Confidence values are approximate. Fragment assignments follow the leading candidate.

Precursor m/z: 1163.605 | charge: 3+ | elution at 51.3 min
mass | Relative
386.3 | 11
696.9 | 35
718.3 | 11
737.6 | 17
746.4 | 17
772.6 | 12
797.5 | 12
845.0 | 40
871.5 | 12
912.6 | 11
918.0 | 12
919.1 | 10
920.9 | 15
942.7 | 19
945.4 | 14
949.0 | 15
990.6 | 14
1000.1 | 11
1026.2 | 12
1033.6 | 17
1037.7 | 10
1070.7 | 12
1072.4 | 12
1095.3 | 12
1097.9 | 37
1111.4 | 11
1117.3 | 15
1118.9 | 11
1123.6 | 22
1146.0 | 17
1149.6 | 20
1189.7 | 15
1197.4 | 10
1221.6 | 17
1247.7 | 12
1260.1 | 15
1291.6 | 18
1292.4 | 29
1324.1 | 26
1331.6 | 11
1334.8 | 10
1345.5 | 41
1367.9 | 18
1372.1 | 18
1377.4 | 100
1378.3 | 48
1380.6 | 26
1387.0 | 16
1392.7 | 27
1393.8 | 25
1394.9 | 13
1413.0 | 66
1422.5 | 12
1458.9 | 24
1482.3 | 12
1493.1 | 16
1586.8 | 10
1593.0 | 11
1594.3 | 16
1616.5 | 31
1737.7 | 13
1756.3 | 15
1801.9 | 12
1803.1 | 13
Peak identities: y4 386.3; y13 1392.7; y13++ 696.9; y14++ +V 746.4; y16++ +PV 845.0; y24++ 1189.7; y25++ +D 1247.7; y27++ +PY 1377.4; y28++ +A 1413.0; b10 1111.4; b18 1801.9; b24++ 1197.4; b27++ +LID 1367.9; y11-H2O 1149.6; b7-H2O 718.3; b20-H2O++ 990.6; y22++ or b22++ 1097.9; y13 isotope 1393.8; b18 isotope 1803.1
Peptide matches:
  MGFAEEAPYDAIHVGAAAPVVPQALIDQLKPGGR | 90%
Cleavages seen: 10 of 33
Source protein: Protein-L-isoaspartate(D-aspartate) O-methyltransferase (Pcmt1, P22062)
Position in protein: 145-178
Species: Rattus norvegicus

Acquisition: Source species: Rattus norvegicus. The sample: strain: Brown Norway; material: retina; health: ocular hypertension; treatment: hypertonic saline episcleral vein injection; time: 3 weeks after ocular hypertension. The sample was digested using trypsin. MS used: LTQ Orbitrap Velos. Fragment masses are of low resolution, good to about 0.5 m/z.